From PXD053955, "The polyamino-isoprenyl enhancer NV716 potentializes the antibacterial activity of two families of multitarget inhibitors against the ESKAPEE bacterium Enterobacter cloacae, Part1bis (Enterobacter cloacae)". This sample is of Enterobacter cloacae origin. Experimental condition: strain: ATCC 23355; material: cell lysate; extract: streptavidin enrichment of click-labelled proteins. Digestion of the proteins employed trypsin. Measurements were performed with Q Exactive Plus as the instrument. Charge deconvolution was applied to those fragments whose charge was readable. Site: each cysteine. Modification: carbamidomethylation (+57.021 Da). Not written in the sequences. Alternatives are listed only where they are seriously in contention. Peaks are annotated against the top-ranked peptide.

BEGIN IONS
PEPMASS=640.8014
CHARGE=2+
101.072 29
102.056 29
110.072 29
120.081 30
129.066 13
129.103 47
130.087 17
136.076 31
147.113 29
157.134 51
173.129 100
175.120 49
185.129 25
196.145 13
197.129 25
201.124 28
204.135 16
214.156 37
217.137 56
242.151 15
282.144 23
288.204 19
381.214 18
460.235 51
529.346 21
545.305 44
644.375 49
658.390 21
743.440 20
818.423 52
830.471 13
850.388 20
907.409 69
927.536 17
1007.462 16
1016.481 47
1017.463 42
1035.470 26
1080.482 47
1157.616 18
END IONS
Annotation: 175.120 is y1 +R | 288.204 is y2 +I | 529.346 is y4 +QL | 658.390 is y5 +E | 818.423 is y6 +C | 1080.482 is y8 +DM[Oxidation] | 201.124 is b2 +SL | 1016.481 is y8-CH4SO | 173.129 is a2 | 101.072 is imm(Q) | 102.056 is imm(E)
Best candidate: SLDM[Oxidation]CEQLIR (99%)
PTMs: oxidation on M4; Intensity explained: 34%; Residues whose order the peaks leave open: S1-L2, D3-M4, Q7-L8